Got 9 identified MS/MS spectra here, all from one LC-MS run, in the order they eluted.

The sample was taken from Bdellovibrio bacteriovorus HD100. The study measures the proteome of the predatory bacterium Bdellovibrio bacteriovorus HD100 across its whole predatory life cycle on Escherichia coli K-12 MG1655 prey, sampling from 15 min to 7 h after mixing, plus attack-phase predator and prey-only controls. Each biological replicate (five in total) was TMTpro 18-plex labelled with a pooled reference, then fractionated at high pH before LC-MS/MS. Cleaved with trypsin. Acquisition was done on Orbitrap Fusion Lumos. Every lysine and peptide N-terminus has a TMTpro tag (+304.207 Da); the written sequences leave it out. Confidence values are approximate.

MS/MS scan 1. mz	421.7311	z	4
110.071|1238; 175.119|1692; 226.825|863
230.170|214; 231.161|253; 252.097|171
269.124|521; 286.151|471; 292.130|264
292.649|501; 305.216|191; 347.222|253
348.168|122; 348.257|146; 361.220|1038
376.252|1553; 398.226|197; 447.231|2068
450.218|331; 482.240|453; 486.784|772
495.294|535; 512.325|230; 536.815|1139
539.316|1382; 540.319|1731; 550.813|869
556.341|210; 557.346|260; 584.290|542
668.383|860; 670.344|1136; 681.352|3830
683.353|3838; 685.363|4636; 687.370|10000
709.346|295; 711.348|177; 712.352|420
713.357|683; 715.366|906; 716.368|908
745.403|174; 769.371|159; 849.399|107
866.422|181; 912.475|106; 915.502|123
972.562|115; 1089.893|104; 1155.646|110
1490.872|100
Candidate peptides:
- RPYPPGQHGQSR - 99%
Modifications: only the fixed ones
Formula: C67[13C]7H115N23[15N]2O20
Calculated monoisotopic mass: 1682.8926 Da
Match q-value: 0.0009
Peaks accounted for:
y4: 447.231
y1: 175.119
imm(H): 110.071
b3++: 361.220
b7++: 550.813
b6++: 486.784
y5: 584.290
y5++: 292.649
y9++: 482.240
y6: 712.352
b1++: 231.161
intact tag: 305.216
y8: 866.422
y7: 769.371
y6-NH3++: 348.168
b6: 972.562
y8-NH3: 849.399

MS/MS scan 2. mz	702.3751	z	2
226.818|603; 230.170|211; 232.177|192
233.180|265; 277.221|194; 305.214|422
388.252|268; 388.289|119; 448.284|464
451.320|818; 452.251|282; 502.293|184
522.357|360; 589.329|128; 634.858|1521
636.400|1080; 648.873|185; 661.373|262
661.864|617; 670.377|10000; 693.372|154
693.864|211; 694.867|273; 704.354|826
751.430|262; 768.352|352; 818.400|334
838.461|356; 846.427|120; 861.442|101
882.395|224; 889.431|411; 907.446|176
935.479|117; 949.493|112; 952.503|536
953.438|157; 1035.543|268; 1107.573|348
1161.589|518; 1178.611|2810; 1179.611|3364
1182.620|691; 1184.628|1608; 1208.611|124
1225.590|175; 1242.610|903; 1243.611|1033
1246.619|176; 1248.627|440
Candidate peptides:
- M[Oxidation]NSDNAK - 90%
Modifications: oxidation on M1
Formula: C45[13C]14H100N12[15N]4O20S
Calculated monoisotopic mass: 1402.7372 Da
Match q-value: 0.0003
Peaks accounted for:
p-CH4SO++: 670.377
y3: 636.400
b4-CH4SO: 704.354
y1: 451.320
y6: 952.503
intact tag: 305.214
b6-CH4SO: 889.431
y2: 522.357
y5: 838.461
b4: 768.352
b5-CH4SO: 818.400
b1: 452.251
y4: 751.430
b5: 882.395
p-NH3++: 693.864
b2-CH4SO: 502.293
b6: 953.438
p-H2O++: 693.372
b3-CH4SO: 589.329
y6-NH3: 935.479

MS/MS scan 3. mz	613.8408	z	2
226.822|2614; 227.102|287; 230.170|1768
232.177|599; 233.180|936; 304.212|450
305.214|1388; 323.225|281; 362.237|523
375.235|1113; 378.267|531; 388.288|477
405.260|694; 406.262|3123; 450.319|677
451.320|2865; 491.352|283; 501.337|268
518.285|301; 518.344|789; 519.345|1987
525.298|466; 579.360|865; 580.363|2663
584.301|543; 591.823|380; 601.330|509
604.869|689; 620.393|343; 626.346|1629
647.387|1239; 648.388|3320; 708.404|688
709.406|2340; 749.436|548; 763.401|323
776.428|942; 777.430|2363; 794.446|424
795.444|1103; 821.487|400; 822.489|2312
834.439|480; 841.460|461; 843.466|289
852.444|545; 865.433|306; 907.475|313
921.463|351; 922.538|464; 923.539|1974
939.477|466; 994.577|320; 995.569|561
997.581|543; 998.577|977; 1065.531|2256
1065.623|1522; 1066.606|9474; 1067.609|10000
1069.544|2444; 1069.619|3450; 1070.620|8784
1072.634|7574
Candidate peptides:
- GYTPESIR - 90%
Modifications: only the fixed ones
Formula: C48[13C]7H88N12[15N]2O17
Calculated monoisotopic mass: 1225.6627 Da
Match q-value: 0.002
Peaks accounted for:
b3: 626.346
intact tag: 305.214
y3: 375.235
b5: 852.444
y5-NH3: 584.301
b1: 362.237
y5: 601.330
b5-H2O: 834.439
b2: 525.298
b6: 939.477
b6-H2O: 921.463
y7: 865.433

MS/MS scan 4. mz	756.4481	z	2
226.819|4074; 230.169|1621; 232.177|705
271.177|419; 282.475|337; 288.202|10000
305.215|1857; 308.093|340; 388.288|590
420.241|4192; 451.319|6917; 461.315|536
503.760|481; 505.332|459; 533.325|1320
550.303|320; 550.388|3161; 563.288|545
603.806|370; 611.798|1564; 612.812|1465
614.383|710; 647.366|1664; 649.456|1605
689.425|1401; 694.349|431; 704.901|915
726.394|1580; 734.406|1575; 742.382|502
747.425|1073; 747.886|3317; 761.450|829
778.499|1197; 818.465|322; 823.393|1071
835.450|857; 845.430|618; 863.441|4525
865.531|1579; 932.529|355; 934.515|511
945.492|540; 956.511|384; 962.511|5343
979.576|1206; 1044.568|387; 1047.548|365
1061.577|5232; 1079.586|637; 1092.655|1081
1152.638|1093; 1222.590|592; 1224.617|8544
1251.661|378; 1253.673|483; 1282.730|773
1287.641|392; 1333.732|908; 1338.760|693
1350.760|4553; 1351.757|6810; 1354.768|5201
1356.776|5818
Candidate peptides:
- DLNSEVVK - 99%
Modifications: only the fixed ones
Formula: C54[13C]14H116N12[15N]4O21
Calculated monoisotopic mass: 1510.8852 Da
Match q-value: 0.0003
Peaks accounted for:
y1: 451.319
b6: 962.511
b7: 1061.577
b5: 863.441
b1: 420.241
y2: 550.388
intact tag: 305.215
b3: 647.366
y3: 649.456
y5: 865.531
b4: 734.406
b2: 533.325
y6: 979.576
y4: 778.499
y7: 1092.655
a5: 835.450
b5-H2O: 845.430
b6-NH3: 945.492
a6: 934.515
a2: 505.332

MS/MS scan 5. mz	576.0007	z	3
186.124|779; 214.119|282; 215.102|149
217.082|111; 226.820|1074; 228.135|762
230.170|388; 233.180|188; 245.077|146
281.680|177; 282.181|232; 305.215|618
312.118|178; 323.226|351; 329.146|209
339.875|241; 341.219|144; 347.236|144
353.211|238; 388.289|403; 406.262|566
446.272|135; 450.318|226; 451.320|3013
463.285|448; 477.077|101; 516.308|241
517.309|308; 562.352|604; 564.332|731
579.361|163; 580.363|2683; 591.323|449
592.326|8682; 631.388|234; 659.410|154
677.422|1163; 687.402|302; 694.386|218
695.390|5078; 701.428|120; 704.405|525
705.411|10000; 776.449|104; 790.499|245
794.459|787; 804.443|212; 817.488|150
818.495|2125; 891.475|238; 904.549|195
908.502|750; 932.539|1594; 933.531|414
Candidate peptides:
- TGEIINVDEK - 99%
Modifications: only the fixed ones
Formula: C63[13C]14H130N14[15N]4O25
Calculated monoisotopic mass: 1724.9806 Da
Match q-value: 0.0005
Peaks accounted for:
b4: 705.411
b3: 592.326
y3: 695.390
y1: 451.320
y2: 580.363
b5: 818.495
b6: 932.539
y4: 794.459
internal NV-CO: 186.124
internal IN: 228.135
y5: 908.502
a3: 564.332
intact tag: 305.215
y2-H2O: 562.352
b1: 406.262
b2: 463.285
b4-H2O: 687.402
internal NV: 214.119
a5: 790.499
y5-NH3: 891.475
internal NVD: 329.146
a6: 904.549
y2-H2O++: 281.680
internal VD: 215.102
internal DE: 245.077
internal IIN: 341.219
internal DE-CO: 217.082
y4-H2O: 776.449

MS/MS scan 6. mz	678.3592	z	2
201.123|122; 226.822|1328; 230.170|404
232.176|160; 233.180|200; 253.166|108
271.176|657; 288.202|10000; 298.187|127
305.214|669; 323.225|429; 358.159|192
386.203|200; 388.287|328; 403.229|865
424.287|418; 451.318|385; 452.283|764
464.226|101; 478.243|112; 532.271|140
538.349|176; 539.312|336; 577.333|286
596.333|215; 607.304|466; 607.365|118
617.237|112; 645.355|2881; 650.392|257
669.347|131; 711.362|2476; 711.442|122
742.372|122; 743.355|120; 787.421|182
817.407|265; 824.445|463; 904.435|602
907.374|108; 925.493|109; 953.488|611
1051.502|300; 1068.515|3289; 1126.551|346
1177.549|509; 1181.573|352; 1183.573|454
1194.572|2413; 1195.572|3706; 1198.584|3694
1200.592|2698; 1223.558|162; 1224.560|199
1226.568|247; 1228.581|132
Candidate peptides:
- FSGDLEDLR - 99%
Modifications: only the fixed ones
Formula: C53[13C]7H95N13[15N]2O20
Calculated monoisotopic mass: 1354.7053 Da
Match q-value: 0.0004
Peaks accounted for:
y2: 288.202
b7: 1068.515
y5: 645.355
b4: 711.362
y3: 403.229
b1: 452.283
intact tag: 305.214
y2-NH3: 271.176
b6: 953.488
y8: 904.435
b5: 824.445
a1: 424.287
b2: 539.312
y7: 817.407
b3: 596.333
y3-NH3: 386.203
internal DLE: 358.159
y4: 532.271
p-H2O++: 669.347
y6-H2O: 742.372
y6-NH3: 743.355
a6: 925.493

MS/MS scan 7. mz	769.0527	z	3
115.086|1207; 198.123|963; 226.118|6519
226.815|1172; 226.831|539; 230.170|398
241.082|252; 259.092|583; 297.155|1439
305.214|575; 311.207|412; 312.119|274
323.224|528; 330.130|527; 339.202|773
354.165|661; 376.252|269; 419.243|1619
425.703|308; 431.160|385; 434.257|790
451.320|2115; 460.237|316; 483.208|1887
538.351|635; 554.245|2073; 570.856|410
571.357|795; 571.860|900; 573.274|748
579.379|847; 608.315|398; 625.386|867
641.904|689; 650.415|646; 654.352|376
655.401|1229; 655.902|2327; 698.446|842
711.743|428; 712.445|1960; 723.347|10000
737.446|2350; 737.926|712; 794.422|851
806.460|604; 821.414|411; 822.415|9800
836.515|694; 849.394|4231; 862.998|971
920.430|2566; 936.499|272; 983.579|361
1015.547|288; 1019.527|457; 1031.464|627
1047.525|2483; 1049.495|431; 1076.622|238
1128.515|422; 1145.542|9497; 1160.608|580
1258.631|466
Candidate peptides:
- ESSDVPQIPQAPSMDMIR - 99%
Modifications: only the fixed ones
Formula: C91[13C]7H162N24[15N]2O33S2
Calculated monoisotopic mass: 2304.1415 Da
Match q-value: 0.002
Peaks accounted for:
b4: 723.347
b5: 822.415
y10: 1145.542
internal PQ: 226.118
y7: 849.394
y8: 920.430
b7: 1047.525
y3: 419.243
internal PQA: 297.155
internal PQ-CO: 198.123
a5: 794.422
b1: 434.257
internal PQI: 339.202
y10++: 573.274
y9-NH3: 1031.464
b8: 1160.608
intact tag: 305.214
y11: 1258.631
a7: 1019.527
y10-NH3: 1128.515
b3: 608.315
internal PSMD: 431.160

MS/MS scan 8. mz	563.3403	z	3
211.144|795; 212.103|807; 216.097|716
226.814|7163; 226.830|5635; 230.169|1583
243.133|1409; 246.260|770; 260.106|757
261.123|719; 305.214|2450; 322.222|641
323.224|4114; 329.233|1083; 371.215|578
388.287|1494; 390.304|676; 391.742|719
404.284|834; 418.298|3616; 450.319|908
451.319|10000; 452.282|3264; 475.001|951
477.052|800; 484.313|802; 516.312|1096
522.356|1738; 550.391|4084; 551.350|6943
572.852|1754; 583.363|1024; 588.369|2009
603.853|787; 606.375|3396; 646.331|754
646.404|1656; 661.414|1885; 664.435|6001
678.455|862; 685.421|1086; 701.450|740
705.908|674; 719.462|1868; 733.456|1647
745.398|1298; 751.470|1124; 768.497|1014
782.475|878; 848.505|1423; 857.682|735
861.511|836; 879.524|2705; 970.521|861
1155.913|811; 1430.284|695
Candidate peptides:
- FVLSQMQVK - 99%
Modifications: only the fixed ones
Formula: C65[13C]14H132N14[15N]4O19S
Calculated monoisotopic mass: 1686.9988 Da
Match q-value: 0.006
Peaks accounted for:
y1: 451.319
b2: 551.350
b3: 664.435
y2: 550.391
b1: 452.282
b5: 879.524
intact tag: 305.214
y3-NH3: 661.414
b4-H2O: 733.456
b4: 751.470
b5-H2O: 861.511

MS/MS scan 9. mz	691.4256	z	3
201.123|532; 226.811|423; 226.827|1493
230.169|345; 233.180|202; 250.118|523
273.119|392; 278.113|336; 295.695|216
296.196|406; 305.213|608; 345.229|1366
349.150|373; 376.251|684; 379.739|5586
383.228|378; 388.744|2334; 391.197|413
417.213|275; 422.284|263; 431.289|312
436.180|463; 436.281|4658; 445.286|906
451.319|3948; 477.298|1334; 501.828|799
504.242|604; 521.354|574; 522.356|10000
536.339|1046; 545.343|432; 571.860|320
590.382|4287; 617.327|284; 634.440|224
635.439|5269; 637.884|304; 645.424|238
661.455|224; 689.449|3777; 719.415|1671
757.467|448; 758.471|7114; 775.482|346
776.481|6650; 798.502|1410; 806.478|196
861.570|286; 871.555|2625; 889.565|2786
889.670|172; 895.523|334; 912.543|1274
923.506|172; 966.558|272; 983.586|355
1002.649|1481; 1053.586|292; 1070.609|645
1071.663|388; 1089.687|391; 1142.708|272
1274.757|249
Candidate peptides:
- ATLVSILSANYIAK - 99%
Modifications: only the fixed ones
Formula: C83[13C]14H164N18[15N]4O26
Calculated monoisotopic mass: 2071.2538 Da
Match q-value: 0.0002
Peaks accounted for:
y2: 522.356
b5-H2O: 758.471
b5: 776.481
y3: 635.439
b3: 590.382
y1: 451.319
b4: 689.449
b6: 889.565
b6-H2O: 871.555
b7: 1002.649
y4: 798.502
b2: 477.298
y5: 912.543
b1: 376.251
y7: 1070.609
intact tag: 305.213
internal SI: 201.123
internal NY-CO: 250.118
internal SANY: 436.180
internal NYI: 391.197
internal SAN: 273.119
b8: 1089.687
b8-H2O: 1071.663
internal ANY: 349.150
y6: 983.586
internal NY: 278.113
y5-NH3: 895.523
y7-NH3: 1053.586
a6: 861.570
y6-NH3: 966.558
b9-H2O: 1142.708
b10: 1274.757
a4: 661.455